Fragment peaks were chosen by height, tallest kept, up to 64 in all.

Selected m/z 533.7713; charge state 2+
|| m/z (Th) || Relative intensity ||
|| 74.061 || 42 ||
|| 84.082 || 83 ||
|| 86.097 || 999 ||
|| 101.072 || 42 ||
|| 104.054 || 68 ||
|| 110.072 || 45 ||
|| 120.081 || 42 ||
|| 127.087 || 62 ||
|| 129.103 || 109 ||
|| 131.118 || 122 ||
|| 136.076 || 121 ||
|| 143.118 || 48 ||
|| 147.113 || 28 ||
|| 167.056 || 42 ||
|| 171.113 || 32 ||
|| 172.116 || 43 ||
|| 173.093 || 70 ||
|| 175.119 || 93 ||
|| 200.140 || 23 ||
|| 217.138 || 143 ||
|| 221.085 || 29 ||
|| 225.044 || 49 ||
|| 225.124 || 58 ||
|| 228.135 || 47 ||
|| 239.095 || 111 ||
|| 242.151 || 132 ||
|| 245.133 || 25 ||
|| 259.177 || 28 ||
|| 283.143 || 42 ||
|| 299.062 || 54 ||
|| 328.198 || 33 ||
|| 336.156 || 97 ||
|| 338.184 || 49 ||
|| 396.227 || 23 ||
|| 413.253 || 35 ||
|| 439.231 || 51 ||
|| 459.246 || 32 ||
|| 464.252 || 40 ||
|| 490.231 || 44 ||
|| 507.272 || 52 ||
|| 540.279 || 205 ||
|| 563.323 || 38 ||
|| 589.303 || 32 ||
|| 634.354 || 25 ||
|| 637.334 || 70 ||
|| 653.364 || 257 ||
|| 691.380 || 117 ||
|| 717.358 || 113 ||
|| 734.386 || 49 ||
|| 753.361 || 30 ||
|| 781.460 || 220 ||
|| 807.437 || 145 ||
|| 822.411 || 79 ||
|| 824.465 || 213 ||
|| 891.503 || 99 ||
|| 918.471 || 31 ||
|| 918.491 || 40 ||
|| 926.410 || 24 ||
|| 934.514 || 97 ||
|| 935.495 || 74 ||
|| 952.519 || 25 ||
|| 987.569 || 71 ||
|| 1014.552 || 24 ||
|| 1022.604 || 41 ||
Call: MLNATQFNK, 98%
Modifications: none
Precursor mass error: +0.3 ppm
Share of listed intensity explained: 35%
Precursor neutral mass: 1065.528 Da
Residues whose order the peaks leave open: N3-A4, T5-N8
Labelled peaks:
T immonium: 74.061
K-NH3 immonium: 84.082
L/I immonium: 86.097
Q immonium: 101.072
M immonium: 104.054
F immonium: 120.081
y1-H2O: 129.103
y1: 147.113
a2: 217.138
b2: 245.133
y8-H2O++: 459.246
y5: 637.334
y7: 822.411
y8-NH3: 918.471
y8: 935.495

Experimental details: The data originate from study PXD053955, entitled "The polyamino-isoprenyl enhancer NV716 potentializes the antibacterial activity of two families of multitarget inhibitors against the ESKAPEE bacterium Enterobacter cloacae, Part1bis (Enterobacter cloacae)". Material from Enterobacter cloacae was analysed. Sample details: strain: ATCC 23355; material: cell lysate; extract: streptavidin enrichment of click-labelled proteins. The peptides result from digestion with trypsin. Tandem mass spectra were obtained on Q Exactive Plus. Peaks come from MaxQuant's processed lists, in which most multiply charged fragments are given as 1+.